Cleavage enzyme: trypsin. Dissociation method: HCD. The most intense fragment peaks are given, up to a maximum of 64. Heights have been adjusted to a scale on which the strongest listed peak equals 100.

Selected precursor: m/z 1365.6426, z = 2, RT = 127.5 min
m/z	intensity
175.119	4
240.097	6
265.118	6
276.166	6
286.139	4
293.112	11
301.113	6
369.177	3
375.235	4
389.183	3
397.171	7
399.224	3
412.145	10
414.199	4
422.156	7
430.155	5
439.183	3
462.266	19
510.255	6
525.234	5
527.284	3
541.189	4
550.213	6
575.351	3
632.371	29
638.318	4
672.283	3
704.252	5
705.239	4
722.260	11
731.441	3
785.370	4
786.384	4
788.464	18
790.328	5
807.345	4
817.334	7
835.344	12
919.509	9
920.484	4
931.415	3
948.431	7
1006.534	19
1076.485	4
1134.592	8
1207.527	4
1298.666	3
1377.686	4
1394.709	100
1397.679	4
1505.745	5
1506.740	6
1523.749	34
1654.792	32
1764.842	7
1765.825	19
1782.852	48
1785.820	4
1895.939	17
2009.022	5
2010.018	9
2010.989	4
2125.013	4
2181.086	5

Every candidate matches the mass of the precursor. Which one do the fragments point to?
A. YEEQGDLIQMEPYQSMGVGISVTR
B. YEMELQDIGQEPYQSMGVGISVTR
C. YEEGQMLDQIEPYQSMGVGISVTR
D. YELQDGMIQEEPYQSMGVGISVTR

A, namely YEEQGDLIQMEPYQSMGVGISVTR.

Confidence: 0.99
What each peak is: y1+ 175.119; a2+ 265.118; y2+ 276.166; int. GDL 286.139; b2+ 293.112; int. QGD 301.113; y3+ 375.235; int. PYQ 389.183; int. GDLI 399.224; int. QGDL 414.199; b3+ 422.156; int. EQGD 430.155; y4+ 462.266; b4+ 550.213; y5+ 575.351; y6+ 632.371; b6-H2O+ 704.252; b6-NH3+ 705.239; b6+ 722.260; y7+ 731.441; y8+ 788.464; b7-H2O+ 817.334; b7+ 835.344; y9+ 919.509; b8+ 948.431; y10+ 1006.534; b9+ 1076.485; y11+ 1134.592; b10+ 1207.527; y13-NH3+ 1377.686; y13+ 1394.709; y14-H2O+ 1505.745; y14-H2O+ 13C 1506.740; y14+ 1523.749; y15+ 1654.792; y16-H2O+ 1764.842; y16-NH3+ 1765.825; y16+ 1782.852; y17+ 1895.939; y18+ 2009.022; y18+ 13C 2010.018; y20+ 2181.086